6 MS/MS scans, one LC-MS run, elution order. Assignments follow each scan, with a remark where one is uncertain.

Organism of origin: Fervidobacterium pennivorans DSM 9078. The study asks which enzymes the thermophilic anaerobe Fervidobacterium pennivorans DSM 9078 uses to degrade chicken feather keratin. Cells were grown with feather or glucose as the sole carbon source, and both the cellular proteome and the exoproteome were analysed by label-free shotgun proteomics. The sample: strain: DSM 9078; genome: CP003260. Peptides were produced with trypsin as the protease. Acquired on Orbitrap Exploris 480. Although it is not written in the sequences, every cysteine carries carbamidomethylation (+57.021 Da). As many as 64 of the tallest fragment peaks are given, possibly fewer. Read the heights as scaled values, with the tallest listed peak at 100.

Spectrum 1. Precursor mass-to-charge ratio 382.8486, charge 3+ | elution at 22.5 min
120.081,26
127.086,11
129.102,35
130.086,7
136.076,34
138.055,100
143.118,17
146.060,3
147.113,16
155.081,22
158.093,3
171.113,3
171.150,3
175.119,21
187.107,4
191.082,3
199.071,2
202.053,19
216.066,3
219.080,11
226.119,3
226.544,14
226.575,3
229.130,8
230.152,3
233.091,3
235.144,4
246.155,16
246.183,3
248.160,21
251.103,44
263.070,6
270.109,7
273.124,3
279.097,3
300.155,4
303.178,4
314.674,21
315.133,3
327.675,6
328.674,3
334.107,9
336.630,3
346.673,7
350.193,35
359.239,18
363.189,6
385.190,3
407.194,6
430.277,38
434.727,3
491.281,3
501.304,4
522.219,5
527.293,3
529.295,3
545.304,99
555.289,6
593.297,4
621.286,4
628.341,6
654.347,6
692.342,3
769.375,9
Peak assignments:
147.113 → y1 +K
248.160 → y2 +T
363.189 → y3 +D
491.281 → y4 +K
654.347 → y5 +Y
327.675 → y5(2+)
769.375 → y6 +D
385.190 → y6(2+)
434.727 → y7(2+) +V
279.097 → b2 +DY
129.102 → y1-H2O
130.086 → y1-NH3
230.152 → y2-H2O
251.103 → a2
407.194 → internal-DYK
522.219 → internal-DYKD
136.076 → imm. Y
Best candidate: DYVDYKDTK
Probability: 98%
Other possibilities: n/a
Elemental formula: C51H75N11O19
Theoretical neutral mass: 1145.5241 Da
Explained intensity: 26%
From protein: Small ribosomal subunit protein bS18 (rpsR, H9UA38)
Stretches of unproven order: D1-Y2

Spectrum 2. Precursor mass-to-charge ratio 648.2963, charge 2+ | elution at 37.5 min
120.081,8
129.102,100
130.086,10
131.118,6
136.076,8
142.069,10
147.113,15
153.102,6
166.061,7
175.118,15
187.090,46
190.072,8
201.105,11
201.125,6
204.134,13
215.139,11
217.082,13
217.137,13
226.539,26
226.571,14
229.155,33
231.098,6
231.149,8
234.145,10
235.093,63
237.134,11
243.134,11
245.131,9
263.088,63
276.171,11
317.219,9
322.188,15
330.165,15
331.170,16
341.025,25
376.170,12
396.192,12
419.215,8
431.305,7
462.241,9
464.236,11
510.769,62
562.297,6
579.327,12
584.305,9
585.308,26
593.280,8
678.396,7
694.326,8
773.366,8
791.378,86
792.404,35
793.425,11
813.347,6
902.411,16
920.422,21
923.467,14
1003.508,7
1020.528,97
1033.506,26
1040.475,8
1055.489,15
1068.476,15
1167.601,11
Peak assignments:
147.113 → y1 +K
234.145 → y2 +S
464.236 → y4 +TE
593.280 → y5 +E
694.326 → y6 +T
791.378 → y7 +P
396.192 → y7(2+)
920.422 → y8 +E
1033.506 → y9 +I
263.088 → b2 +MM
376.170 → b3 +I
129.102 → y1-H2O
130.086 → y1-NH3
773.366 → y7-H2O
902.411 → y8-H2O
235.093 → a2
Best candidate: MMIEPTETESK
Probability: 99%
Other possibilities: n/a
Elemental formula: C53H90N12O21S2
Theoretical neutral mass: 1294.5785 Da
Explained intensity: 38%
From protein: Probable glycine dehydrogenase (decarboxylating) subunit 2 (gcvPB, H9UCE6)
Stretches of unproven order: T8-E9

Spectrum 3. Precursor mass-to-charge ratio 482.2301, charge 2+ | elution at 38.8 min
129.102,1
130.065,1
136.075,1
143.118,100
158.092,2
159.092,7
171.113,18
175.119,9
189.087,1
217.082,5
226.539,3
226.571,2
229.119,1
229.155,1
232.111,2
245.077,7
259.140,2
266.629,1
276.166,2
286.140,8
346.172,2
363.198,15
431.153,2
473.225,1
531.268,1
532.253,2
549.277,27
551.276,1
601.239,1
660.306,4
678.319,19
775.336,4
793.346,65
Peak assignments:
175.119 → y1 +R
276.166 → y2 +T
363.198 → y3 +S
549.277 → y4 +W
678.319 → y5 +E
793.346 → y6 +D
171.113 → b2 +GI
286.140 → b3 +D
158.092 → y1-NH3
259.140 → y2-NH3
346.172 → y3-NH3
531.268 → y4-H2O
532.253 → y4-NH3
266.629 → y4-NH3(2+)
660.306 → y5-H2O
775.336 → y6-H2O
143.118 → a2
473.225 → precursor-H2O(2+)
189.087 → internal-ST
217.082 → internal-DE-CO
229.119 → internal-ID
245.077 → internal-DE
431.153 → internal-DEW
159.092 → imm. W
Best candidate: GIDEWSTR
Probability: 99%
Other possibilities: n/a
Elemental formula: C41H62N12O15
Theoretical neutral mass: 962.4458 Da
Explained intensity: 95%
From protein: ABC-type dipeptide transport system, periplasmic component (Ferpe_0761, H9UBI5)
Stretches of unproven order: G1-I2

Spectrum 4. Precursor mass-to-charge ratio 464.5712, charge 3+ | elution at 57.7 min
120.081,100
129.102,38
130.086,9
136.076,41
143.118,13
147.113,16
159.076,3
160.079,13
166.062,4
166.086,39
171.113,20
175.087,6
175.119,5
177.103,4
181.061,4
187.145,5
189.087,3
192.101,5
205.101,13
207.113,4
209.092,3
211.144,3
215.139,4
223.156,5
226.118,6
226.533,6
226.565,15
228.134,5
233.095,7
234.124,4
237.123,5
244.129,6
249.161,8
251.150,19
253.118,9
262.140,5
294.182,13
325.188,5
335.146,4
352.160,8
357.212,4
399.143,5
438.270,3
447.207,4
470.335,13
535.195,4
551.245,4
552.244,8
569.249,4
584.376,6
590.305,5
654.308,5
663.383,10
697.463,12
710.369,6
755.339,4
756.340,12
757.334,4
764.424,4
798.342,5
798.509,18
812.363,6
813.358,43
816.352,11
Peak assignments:
166.086 → y1 +F
253.118 → y2 +S
710.369 → y6
399.143 → b3 +NM[Oxidation]H
569.249 → b5 +IG
335.146 → b3-CH4SO
551.245 → b5-H2O
357.212 → internal-IDK
120.081 → imm. F
Best candidate: NM[Oxidation]HIGIDKITSF
Probability: 50%
Other possibilities: NMH[Oxidation]IGIDKITSF (5%)
Positional isomers that this scan does not fully resolve.

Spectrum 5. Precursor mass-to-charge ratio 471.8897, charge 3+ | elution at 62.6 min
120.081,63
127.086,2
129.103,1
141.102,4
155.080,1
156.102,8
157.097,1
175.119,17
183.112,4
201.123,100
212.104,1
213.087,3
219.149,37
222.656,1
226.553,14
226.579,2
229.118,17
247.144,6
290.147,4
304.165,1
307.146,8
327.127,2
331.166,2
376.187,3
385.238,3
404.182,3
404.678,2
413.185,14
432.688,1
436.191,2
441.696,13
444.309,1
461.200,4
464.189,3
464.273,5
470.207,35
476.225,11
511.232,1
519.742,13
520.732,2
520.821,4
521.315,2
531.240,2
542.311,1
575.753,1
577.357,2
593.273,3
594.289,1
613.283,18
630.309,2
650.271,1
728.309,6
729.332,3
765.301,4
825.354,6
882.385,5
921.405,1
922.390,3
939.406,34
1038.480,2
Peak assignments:
175.119 → y1 +R
290.147 → y2 +D
476.225 → y3 +W
613.283 → y4 +H
307.146 → y4(2+)
728.309 → y5 +D
413.185 → y6(2+) +P
882.385 → y7 +G
441.696 → y7(2+)
939.406 → y8 +G
470.207 → y8(2+)
1038.480 → y9 +V
519.742 → y9(2+)
593.273 → y10(2+) +F
229.118 → b2 +DI
376.187 → b3 +F
404.182 → y6-H2O(2+)
432.688 → y7-H2O(2+)
461.200 → y8-H2O(2+)
511.232 → y9-NH3(2+)
201.123 → a2
127.086 → internal-GP-CO
129.103 → internal-VG-CO
155.080 → internal-GP
157.097 → internal-VG
212.104 → internal-GGP
213.087 → internal-PD
219.149 → internal-FV-CO
247.144 → internal-FV
304.165 → internal-FVG
120.081 → imm. F
Best candidate: DIFVGGPDHWDR
Probability: 99%
Other possibilities: n/a
Elemental formula: C64H88N18O19
Theoretical neutral mass: 1412.6473 Da
Explained intensity: 83%
From protein: Fervidolysin (fls, Q93LQ6)
Stretches of unproven order: D1-I2

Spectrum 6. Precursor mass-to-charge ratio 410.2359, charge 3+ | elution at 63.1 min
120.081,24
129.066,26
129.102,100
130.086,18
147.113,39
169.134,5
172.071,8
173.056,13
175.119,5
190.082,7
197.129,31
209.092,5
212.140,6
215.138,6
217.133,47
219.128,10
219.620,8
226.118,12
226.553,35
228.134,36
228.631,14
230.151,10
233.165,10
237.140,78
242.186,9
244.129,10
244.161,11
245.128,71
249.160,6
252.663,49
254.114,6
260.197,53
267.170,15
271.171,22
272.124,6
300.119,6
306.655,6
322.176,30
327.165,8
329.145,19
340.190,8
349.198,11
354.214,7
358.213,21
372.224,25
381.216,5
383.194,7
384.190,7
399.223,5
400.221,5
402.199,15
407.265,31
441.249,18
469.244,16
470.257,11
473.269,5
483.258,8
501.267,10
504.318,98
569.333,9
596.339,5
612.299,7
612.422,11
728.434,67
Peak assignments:
147.113 → y1 +K
260.197 → y2 +L
407.265 → y3 +F
504.318 → y4 +P
252.663 → y4(2+)
728.434 → y6 +Q[Ammonia-loss]L
230.151 → b2 +TK
402.199 → b4 +DG
501.267 → b5 +V
612.299 → b6 +Q[Ammonia-loss]
306.655 → b6(2+)
129.102 → y1-H2O
130.086 → y1-NH3
242.186 → y2-H2O
212.140 → b2-H2O
327.165 → b3-H2O
384.190 → b4-H2O
483.258 → b5-H2O
473.269 → a5
272.124 → internal-DGV
322.176 → internal-Q[Ammonia-loss]LP
358.213 → internal-LPF
381.216 → internal-GVQ[Ammonia-loss]L
400.221 → internal-KDGV
469.244 → internal-Q[Ammonia-loss]LPF
120.081 → imm. F
Best candidate: TKDGVQ[Ammonia-loss]LPFLK
Probability: 75%
Other possibilities: n/a